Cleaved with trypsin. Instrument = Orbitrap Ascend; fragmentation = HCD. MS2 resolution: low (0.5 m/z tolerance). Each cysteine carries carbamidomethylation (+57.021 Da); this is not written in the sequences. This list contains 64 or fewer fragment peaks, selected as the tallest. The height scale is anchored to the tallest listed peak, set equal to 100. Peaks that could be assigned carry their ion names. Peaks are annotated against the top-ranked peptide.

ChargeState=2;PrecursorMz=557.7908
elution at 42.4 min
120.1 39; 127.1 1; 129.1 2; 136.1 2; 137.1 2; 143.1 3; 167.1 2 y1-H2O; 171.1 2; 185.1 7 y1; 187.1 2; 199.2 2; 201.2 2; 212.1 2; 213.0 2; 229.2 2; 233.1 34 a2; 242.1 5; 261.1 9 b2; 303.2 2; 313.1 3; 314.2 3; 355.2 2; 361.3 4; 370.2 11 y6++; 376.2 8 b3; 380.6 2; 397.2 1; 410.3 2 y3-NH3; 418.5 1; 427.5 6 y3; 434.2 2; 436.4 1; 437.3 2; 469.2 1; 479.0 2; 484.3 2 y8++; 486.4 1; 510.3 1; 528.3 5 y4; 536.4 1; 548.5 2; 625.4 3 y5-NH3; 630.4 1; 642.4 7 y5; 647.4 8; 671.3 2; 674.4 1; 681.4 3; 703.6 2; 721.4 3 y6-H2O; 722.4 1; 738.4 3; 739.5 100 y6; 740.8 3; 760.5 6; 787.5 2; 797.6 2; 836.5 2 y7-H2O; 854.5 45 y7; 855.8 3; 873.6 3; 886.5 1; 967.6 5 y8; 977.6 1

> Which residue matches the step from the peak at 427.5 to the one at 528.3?
The peaks are 100.8 apart, matching threonine (T) with residue mass 101.0.

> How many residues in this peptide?
It has 9 residues.

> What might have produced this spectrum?
* FLDPNTLER(+10) [99%]

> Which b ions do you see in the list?
b2 and b3.